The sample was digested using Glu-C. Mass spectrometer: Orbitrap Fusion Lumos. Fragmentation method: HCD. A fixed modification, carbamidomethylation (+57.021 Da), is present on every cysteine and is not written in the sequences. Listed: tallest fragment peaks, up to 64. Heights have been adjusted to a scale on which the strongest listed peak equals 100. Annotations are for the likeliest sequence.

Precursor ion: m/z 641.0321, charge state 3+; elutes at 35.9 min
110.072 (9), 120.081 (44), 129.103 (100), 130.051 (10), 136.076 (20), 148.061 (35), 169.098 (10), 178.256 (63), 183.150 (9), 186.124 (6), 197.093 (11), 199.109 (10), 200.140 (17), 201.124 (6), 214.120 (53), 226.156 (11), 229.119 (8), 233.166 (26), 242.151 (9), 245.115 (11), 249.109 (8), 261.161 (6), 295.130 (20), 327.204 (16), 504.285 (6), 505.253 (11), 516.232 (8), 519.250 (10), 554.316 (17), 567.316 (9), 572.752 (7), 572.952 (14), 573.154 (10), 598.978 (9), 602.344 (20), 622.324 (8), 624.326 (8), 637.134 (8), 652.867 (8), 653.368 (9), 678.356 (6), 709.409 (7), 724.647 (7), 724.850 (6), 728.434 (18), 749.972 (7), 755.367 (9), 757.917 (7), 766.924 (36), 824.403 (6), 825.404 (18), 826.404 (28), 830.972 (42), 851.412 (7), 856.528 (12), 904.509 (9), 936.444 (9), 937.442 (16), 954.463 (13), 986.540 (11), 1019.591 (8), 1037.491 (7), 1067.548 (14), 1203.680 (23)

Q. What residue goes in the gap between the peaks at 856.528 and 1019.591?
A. They sit 163.063 apart, and that matches tyrosine (Y) (residue mass 163.063).

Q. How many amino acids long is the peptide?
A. 16 amino acid residues.

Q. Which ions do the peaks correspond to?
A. y1 (148.061), y2 (249.109), y6 (728.434), y7 (856.528), y8 (1019.591), y10 (1203.680), y10^2 (602.344), y11^2 (652.867), y12^2 (709.409), y13^2 (766.924), y14^2 (830.972), y14^3 (554.316), y15^2 (904.509), b2 (261.161), b4 (504.285), y1-18 (130.051), y13-18^2 (757.917), b3-18^2 (186.124), a2 (233.166), F immonium (120.081), Y immonium (136.076), y11^2 13C (653.368)

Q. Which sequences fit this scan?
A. LFKDITPSYKIRPLTE (0.99)